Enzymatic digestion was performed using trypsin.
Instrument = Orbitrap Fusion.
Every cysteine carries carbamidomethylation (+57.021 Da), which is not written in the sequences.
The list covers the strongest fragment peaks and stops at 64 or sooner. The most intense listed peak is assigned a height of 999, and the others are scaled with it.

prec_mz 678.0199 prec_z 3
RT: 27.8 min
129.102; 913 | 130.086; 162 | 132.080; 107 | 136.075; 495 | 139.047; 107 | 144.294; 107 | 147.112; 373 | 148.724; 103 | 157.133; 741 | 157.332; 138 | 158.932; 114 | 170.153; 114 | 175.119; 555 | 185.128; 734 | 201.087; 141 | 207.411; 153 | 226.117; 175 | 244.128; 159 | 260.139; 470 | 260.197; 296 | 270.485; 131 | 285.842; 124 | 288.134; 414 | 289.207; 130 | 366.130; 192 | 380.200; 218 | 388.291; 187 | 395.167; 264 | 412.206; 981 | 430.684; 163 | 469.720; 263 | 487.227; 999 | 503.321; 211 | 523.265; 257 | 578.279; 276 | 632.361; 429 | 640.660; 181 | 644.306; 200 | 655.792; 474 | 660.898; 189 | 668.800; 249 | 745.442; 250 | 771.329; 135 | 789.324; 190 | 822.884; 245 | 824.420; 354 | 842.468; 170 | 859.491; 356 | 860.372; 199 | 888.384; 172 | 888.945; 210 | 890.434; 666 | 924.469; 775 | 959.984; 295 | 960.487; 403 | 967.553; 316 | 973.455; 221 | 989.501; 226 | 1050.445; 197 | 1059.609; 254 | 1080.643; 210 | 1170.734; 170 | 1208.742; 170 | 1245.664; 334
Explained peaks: y(1) (147.112); y(2) (260.197); y(3) (388.291); y(4) (503.321); y(5) (632.361); y(6) (745.442); y(7) (859.491); y(9) (1059.609); y(11) (1245.664); y(14)(2+) (824.420); y(15)(2+) (888.945); y(16)(2+) (924.469); y(17)(2+) (959.984); b(2) (185.128); b(9) (973.455); b(9)(2+) (487.227); b(12)(2+) (644.306); b(15)(2+) (822.884); y(1)-H2O (129.102); y(1)-NH3 (130.086); y(7)-NH3 (842.468); b(11)-H2O(2+) (578.279); a(2) (157.133); int(AE) (201.087); int(DK) (244.128); int(EHQ) (395.167); y(17)(2+) iso1 (960.487)
Suggested sequence: LAAEHQHGEVTNLEDKIK (99%)
PTMs: none; Theoretical neutral mass: 2031.0385 Da; Error: -0.3 ppm; Explained intensity: 52%; Neutral mass: 2031.038 Da